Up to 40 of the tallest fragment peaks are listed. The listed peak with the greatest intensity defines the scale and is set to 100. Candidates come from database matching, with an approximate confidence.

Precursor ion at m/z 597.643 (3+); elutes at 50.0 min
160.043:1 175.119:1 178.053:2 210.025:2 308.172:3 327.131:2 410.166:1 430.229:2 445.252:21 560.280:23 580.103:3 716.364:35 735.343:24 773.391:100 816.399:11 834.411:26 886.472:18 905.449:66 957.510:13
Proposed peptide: AVHPGGDTVAIGGVDGNVR (99%)
Monoisotopic mass: 1789.9071 Da
Matched intensity: 97%
Bonds covered: 9 of 18
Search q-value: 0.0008
Source protein: WD repeat-containing protein 1 (WDR1, O75083)
Location: 452-470
Measured neutral mass: 1789.907 Da
Specificity: one end was not made by the enzyme
Marked peaks:
160.043 1 unknown
175.119 1 y1
178.053 2 unknown
210.025 2 unknown
308.172 3 b3
327.131 2 internal-PGGD
410.166 1 unknown
430.229 2 unknown
445.252 21 y4
560.280 23 y5
580.103 3 unknown
716.364 35 y7
735.343 24 b8
773.391 100 y8
816.399 11 b9-H2O
834.411 26 b9
886.472 18 y9
905.449 66 b10
957.510 13 y10

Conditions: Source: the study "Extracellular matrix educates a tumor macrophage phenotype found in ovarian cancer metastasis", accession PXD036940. Material from Homo sapiens was analysed. Sample conditions: clinical group: ovarian cancer metastasis; extract: ECM enrichment, urea solubilization, trypsin digest. Digestion protease: trypsin. For these measurements the instrument was Q Exactive.